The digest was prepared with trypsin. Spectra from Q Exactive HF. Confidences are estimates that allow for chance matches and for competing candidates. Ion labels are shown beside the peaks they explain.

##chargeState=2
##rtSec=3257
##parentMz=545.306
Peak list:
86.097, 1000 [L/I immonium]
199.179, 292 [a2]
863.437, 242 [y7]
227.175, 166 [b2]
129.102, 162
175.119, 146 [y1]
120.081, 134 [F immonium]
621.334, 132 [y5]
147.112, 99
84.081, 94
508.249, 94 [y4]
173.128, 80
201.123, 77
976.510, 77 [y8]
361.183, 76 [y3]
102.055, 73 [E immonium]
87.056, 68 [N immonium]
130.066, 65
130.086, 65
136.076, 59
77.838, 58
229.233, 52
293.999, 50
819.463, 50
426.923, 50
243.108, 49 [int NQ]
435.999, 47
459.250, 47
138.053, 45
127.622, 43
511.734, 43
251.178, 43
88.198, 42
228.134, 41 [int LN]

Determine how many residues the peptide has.
A total of 9 residues.

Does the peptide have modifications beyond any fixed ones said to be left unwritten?
Nope.

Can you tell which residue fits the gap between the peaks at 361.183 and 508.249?
Taking the difference yields 147.066, in agreement with phenylalanine (F), residue mass 147.068.

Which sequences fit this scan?
ILNQLFGER (confidence 99%)